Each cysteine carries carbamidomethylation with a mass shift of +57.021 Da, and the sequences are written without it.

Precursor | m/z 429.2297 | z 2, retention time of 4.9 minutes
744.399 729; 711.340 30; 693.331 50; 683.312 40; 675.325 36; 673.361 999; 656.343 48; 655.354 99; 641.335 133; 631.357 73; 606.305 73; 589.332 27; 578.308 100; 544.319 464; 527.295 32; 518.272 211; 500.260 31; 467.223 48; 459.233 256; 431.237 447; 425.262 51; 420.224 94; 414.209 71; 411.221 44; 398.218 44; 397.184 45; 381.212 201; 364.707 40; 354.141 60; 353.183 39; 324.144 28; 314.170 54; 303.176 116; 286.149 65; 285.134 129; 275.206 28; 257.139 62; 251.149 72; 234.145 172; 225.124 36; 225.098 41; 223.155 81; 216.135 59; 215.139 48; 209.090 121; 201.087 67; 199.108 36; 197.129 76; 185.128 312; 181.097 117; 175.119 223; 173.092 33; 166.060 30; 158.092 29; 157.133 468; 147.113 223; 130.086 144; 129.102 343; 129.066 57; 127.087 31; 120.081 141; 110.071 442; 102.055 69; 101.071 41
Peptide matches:
  EPLHFSK | 0.99
PTMs: none
Chemical formula: C40H60N10O11
Explained intensity: 33%
Bonds covered: 6 of 6
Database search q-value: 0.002
Observed mass: 856.445 Da
Interpreted peaks: 102.055 a1, 110.071 imm(H), 120.081 imm(F), 129.102 y1-H2O, 130.086 y1-NH3, 147.113 y1, 199.108 a2, 209.090 b2-H2O, 216.135 y2-H2O, 234.145 y2, 364.707 y6²⁺, 381.212 y3, 398.218 int LHF, 420.224 p-H2O²⁺, 459.233 b4-H2O, 500.260 y4-H2O, 518.272 y4, 606.305 b5-H2O, 631.357 y5, 693.331 b6-H2O, 711.340 b6

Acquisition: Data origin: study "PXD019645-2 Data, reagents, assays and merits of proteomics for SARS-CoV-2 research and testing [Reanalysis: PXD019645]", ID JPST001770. Digestion enzyme: trypsin. Spectrometer: Orbitrap Fusion Lumos.